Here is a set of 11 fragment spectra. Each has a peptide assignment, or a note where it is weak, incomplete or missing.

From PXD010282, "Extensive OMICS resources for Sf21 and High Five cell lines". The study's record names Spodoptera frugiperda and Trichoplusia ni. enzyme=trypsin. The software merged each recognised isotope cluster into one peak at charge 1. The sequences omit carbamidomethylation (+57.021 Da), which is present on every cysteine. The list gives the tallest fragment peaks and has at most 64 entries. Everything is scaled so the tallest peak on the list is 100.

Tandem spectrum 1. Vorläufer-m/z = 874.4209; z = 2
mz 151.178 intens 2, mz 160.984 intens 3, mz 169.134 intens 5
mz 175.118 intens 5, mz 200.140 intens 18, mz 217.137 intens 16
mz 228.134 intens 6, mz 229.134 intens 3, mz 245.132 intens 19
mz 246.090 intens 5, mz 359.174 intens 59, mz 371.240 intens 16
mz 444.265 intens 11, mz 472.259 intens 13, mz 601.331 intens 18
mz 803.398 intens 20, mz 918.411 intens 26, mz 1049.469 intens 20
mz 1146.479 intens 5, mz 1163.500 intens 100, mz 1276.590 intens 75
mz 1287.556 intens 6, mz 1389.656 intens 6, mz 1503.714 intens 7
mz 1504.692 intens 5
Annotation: [(175.12, "y1 +R"), (371.24, "y3 +PV"), (601.33, "y5 +TE"), (803.40, "y7 +SD"), (918.41, "y8 +D"), (1049.47, "y9 +M"), (1163.50, "y10 +N"), (1276.59, "y11 +I"), (1389.66, "y12 +I"), (1503.71, "y13 +N"), (245.13, "b2 +LM"), (359.17, "b3 +N"), (472.26, "b4 +I"), (1146.48, "y10-NH3"), (217.14, "a2"), (444.27, "a4"), (200.14, "internal NI-CO"), (228.13, "internal NI"), (246.09, "internal MN")]
Candidate peptides:
  LMNIINMDSDTEPVR: 99%
PTMs: none
Formula: C72H122N20O26S2
Mass error: -0.5 ppm
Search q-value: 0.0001

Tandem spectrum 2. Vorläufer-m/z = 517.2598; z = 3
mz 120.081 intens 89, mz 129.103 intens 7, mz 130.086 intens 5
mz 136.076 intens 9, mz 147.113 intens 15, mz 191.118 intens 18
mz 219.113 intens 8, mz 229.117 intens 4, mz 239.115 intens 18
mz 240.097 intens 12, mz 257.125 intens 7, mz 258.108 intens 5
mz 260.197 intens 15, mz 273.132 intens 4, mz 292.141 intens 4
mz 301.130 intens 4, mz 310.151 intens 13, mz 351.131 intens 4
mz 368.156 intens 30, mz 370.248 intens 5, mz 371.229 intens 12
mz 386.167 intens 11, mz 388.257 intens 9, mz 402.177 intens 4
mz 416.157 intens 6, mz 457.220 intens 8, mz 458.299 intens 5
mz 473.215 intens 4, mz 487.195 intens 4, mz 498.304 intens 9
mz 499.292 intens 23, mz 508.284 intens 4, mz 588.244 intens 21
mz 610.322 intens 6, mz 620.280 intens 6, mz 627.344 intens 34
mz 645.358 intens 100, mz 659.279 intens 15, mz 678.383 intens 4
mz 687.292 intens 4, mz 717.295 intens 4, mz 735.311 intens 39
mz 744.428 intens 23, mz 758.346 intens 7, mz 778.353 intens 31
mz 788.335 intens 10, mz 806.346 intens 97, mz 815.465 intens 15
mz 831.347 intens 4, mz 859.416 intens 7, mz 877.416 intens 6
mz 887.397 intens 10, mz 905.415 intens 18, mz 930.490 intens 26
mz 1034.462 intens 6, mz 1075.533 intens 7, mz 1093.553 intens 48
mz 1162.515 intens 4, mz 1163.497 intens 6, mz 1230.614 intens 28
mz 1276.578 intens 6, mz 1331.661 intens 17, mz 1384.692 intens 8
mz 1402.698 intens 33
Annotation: [(147.11, "y1 +K"), (260.20, "y2 +L"), (388.26, "y3 +Q"), (645.36, "y5 +EQ"), (744.43, "y6 +V"), (815.47, "y7 +A"), (930.49, "y8 +D"), (1093.55, "y9 +Y"), (1230.61, "y10 +H"), (1331.66, "y11 +T"), (1402.70, "y12 +A"), (219.11, "b2 +FA"), (457.22, "b4 +TH"), (620.28, "b5 +Y"), (735.31, "b6 +D"), (368.16, "b6++"), (806.35, "b7 +A"), (905.42, "b8 +V"), (1034.46, "b9 +E"), (1162.52, "b10 +Q"), (129.10, "y1-H2O"), (130.09, "y1-NH3"), (370.25, "y3-H2O"), (371.23, "y3-NH3"), (498.30, "y4-H2O"), (499.29, "y4-NH3"), (627.34, "y5-H2O"), (1384.69, "y12-H2O"), (717.30, "b6-H2O"), (788.34, "b7-H2O"), (191.12, "a2"), (778.35, "a7"), (877.42, "a8"), (229.12, "internal VE"), (239.12, "internal TH"), (240.10, "internal EQ-H2O"), (257.13, "internal QQ"), (258.11, "internal EQ"), (292.14, "internal ATH-H2O"), (301.13, "internal HY"), (310.15, "internal ATH"), (386.17, "internal EQQ"), (402.18, "internal THY"), (416.16, "internal HYD"), (473.22, "internal ATHY"), (487.20, "internal HYDA"), (120.08, "imm. F"), (136.08, "imm. Y")]
Candidate peptides:
  FATHYDAVEQQLK: 99%
PTMs: none
Formula: C70H104N18O22
Mass error: +0.2 ppm
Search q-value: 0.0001

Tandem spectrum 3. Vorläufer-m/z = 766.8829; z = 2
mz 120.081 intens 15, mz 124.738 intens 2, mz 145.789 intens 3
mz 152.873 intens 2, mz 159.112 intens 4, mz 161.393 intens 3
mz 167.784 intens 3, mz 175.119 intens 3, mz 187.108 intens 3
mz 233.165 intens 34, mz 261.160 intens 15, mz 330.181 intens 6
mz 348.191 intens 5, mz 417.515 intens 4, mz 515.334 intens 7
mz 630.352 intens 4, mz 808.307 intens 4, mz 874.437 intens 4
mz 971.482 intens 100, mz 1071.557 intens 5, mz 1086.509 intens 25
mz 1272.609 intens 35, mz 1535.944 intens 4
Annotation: [(175.12, "y1 +R"), (515.33, "y5"), (630.35, "y6 +D"), (874.44, "y8 +ED"), (971.48, "y9 +P"), (1086.51, "y10 +D"), (1272.61, "y12 +SV"), (261.16, "b2 +FI"), (348.19, "b3 +S"), (330.18, "b3-H2O"), (233.17, "a2"), (159.11, "internal SV-CO"), (187.11, "internal SV"), (120.08, "imm. F")]
Candidate peptides:
  FISVDPEDDAVVAR: 99%
PTMs: none
Formula: C67H105N17O24
Mass error: -0.4 ppm
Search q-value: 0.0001

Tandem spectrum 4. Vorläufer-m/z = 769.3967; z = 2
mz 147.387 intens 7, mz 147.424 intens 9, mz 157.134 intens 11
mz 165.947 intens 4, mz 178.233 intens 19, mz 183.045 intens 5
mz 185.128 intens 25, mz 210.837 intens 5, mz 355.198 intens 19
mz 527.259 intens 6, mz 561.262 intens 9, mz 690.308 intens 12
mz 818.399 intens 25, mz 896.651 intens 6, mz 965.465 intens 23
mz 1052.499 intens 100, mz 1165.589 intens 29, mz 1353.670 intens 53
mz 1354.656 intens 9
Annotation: [(561.26, "y4"), (690.31, "y5 +E"), (818.40, "y6 +K"), (965.47, "y7 +F"), (1052.50, "y8 +S"), (1165.59, "y9 +I"), (1353.67, "y11 +ST"), (185.13, "b2 +AL"), (355.20, "b4-H2O"), (157.13, "a2")]
Candidate peptides:
  ALSTISFKEEQER: 99%
PTMs: none
Formula: C66H108N18O24
Mass error: +0.3 ppm
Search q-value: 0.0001

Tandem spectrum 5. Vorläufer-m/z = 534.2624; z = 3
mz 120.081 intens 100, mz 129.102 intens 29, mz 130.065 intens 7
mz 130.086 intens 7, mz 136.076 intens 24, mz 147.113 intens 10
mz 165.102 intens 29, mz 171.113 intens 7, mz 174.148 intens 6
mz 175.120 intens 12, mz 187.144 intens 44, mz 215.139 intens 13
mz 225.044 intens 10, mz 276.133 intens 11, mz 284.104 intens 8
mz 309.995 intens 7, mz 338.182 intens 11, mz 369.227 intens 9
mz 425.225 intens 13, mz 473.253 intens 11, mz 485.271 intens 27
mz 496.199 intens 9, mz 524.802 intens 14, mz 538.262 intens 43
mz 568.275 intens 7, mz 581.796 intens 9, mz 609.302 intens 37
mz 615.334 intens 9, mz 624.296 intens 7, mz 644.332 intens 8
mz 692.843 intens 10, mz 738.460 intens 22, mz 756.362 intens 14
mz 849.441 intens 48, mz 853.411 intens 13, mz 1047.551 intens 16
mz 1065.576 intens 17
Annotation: [(175.12, "y1 +R"), (338.18, "y2 +Y"), (538.26, "y4 +AE"), (609.30, "y5 +A"), (756.36, "y6 +F"), (120.08, "imm. F"), (136.08, "imm. Y")]
Candidate peptides:
  KVWTQDSFAAEYR: 90%
PTMs: none
Formula: C73H105N19O22
Mass error: -1.7 ppm
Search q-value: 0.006

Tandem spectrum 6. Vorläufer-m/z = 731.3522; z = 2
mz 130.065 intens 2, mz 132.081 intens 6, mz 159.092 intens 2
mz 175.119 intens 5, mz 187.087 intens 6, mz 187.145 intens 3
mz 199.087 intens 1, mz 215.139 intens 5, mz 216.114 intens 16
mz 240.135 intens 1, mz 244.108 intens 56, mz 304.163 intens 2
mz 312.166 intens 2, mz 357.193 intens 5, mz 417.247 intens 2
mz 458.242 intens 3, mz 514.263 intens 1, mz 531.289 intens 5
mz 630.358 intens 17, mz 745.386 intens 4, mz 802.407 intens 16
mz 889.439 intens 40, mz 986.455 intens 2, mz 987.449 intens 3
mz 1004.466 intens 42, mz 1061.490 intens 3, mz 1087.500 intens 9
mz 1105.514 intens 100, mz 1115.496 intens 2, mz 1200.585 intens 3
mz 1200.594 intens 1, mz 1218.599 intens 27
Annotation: [(175.12, "y1 +R"), (304.16, "y2 +E"), (417.25, "y3 +L"), (531.29, "y4 +N"), (630.36, "y5 +V"), (745.39, "y6 +D"), (802.41, "y7 +G"), (889.44, "y8 +S"), (1004.47, "y9 +D"), (1105.51, "y10 +T"), (1218.60, "y11 +I"), (244.11, "b2 +GW"), (357.19, "b3 +I"), (458.24, "b4 +T"), (514.26, "y4-NH3"), (986.46, "y9-H2O"), (987.45, "y9-NH3"), (1087.50, "y10-H2O"), (1200.59, "y11-H2O"), (216.11, "a2"), (187.15, "internal IT-CO"), (215.14, "internal IT"), (159.09, "imm. W")]
Candidate peptides:
  GWITDSGDVNLER: 99%
PTMs: none
Formula: C62H96N18O23
Mass error: +0.2 ppm
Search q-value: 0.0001

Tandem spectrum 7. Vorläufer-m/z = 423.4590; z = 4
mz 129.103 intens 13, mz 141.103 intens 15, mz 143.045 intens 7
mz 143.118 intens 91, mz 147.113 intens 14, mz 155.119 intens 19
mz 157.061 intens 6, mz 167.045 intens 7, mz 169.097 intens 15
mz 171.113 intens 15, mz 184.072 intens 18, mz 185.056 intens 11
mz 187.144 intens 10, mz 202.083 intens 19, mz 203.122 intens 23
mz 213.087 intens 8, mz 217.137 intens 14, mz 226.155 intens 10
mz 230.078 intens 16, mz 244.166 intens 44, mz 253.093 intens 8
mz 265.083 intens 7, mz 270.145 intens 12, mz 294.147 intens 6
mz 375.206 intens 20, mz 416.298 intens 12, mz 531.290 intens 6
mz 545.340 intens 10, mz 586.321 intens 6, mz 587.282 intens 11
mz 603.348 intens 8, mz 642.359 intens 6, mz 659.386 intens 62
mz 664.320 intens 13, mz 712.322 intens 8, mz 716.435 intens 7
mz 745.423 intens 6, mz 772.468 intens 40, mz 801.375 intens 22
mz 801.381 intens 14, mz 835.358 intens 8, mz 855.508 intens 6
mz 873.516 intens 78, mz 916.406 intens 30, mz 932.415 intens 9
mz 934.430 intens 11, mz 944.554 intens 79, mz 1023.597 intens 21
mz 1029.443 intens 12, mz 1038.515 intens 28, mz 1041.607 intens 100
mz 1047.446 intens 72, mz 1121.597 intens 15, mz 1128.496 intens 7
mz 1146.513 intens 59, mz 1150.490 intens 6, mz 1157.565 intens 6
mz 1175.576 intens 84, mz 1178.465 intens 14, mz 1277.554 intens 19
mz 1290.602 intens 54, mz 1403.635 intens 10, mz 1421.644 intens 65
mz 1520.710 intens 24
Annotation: [(147.11, "y1 +K"), (244.17, "y2 +P"), (375.21, "y3 +M"), (587.28, "y5 +PD"), (294.15, "y5++"), (1038.52, "y9"), (1175.58, "y10 +H"), (1290.60, "y11 +D"), (1421.64, "y12 +M"), (1520.71, "y13 +V"), (171.11, "b2 +GL"), (129.10, "y1-H2O"), (226.16, "y2-H2O"), (1157.57, "y10-H2O"), (1403.64, "y12-H2O"), (143.12, "a2")]
Candidate peptides:
  GLVMDHGTRHPDMPK: 99%
PTMs: none
Formula: C71H115N23O21S2
Mass error: -0.6 ppm
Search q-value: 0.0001

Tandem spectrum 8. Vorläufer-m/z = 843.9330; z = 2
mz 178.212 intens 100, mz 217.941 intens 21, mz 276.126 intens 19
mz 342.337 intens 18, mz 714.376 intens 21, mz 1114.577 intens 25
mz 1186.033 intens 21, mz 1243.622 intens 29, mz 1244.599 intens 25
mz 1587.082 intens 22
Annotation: [(714.38, "y6"), (1114.58, "y10"), (1243.62, "y11 +E")]
Candidate peptides:
  LTTQEATDIFFATTK: 60%

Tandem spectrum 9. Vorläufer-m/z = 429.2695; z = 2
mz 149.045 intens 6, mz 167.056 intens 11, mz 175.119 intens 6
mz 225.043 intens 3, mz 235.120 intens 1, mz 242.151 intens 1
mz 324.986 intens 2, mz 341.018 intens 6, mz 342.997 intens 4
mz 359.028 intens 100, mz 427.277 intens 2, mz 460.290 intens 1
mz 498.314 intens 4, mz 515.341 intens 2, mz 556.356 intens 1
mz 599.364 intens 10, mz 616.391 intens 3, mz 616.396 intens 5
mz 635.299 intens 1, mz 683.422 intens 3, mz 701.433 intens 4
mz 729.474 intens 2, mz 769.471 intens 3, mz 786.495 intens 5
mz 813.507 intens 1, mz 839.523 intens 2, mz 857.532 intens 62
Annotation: [(175.12, "y1 +R"), (515.34, "y4 +AIR"), (616.39, "y5 +T"), (729.47, "y6 +I"), (786.50, "y7 +G"), (242.15, "b3 +AGI"), (683.42, "b7"), (427.28, "y3-NH3"), (498.31, "y4-NH3"), (599.36, "y5-NH3"), (769.47, "y7-NH3"), (857.53, "parent")]
Candidate peptides:
  AGITAIRR: 99%
PTMs: none
Formula: C36H68N14O10
Mass error: +0.2 ppm
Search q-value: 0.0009

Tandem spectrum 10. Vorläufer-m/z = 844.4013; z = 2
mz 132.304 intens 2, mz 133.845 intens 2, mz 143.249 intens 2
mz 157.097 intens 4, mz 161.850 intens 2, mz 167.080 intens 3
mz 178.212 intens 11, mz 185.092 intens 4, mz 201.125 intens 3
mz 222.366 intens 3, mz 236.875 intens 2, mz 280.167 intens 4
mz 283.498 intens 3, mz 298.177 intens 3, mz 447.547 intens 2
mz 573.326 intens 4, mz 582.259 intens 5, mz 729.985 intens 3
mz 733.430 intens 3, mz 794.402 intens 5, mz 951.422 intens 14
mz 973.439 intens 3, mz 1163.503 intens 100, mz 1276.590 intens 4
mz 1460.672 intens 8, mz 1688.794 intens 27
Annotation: [(573.33, "y5"), (951.42, "y8 +SCM"), (1163.50, "y10 +PD"), (582.26, "y10++"), (1276.59, "y11 +L"), (1460.67, "y13 +PS"), (157.10, "b2 +VG"), (185.09, "internal PS"), (201.13, "internal SL"), (280.17, "internal PSL-H2O"), (298.18, "internal PSL")]
Candidate peptides:
  VGAPSLPDSCMPLGMR: 90%
PTMs: only the fixed ones
Formula: C70H118N20O22S3
Mass error: -0.7 ppm
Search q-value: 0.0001

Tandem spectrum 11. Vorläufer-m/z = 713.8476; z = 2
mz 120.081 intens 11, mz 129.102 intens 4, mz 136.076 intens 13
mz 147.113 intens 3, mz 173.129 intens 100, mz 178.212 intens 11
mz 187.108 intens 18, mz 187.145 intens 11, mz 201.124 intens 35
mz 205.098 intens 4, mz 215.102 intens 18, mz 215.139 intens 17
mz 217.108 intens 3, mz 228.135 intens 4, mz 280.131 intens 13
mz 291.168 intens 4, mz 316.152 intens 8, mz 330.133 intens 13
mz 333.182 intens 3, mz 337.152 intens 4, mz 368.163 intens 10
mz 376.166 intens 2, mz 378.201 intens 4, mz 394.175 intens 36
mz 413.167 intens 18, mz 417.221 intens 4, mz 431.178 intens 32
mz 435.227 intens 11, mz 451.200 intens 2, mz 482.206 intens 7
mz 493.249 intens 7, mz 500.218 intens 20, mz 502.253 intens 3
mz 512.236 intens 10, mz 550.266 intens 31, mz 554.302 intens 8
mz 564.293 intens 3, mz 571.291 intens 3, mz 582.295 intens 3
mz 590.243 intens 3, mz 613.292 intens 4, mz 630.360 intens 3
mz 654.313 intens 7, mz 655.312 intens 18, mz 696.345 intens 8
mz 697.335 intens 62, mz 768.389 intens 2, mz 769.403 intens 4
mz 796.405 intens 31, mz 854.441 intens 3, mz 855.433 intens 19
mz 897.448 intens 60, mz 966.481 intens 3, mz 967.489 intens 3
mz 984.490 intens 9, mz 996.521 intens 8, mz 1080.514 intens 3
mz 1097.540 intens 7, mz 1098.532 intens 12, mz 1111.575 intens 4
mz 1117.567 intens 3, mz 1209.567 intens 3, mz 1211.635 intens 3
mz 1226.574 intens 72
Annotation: [(147.11, "y1 +K"), (394.18, "y3 +CS"), (493.25, "y4 +V"), (550.27, "y5 +G"), (697.34, "y6 +F"), (796.41, "y7 +V"), (897.45, "y8 +T"), (996.52, "y9 +V"), (1226.57, "y11 +DD"), (201.12, "b2 +TV"), (316.15, "b3 +D"), (431.18, "b4 +D"), (129.10, "y1-H2O"), (376.17, "y3-H2O"), (654.31, "y12-H2O++"), (413.17, "b4-H2O"), (512.24, "b5-H2O"), (173.13, "a2"), (187.11, "internal VD-CO"), (205.10, "internal FG"), (215.10, "internal VD"), (330.13, "internal VDD"), (120.08, "imm. F")]
Candidate peptides:
  TVDDVTVFGVCSK: 99%
PTMs: only the fixed ones
Formula: C61H99N15O22S
Mass error: -0.2 ppm
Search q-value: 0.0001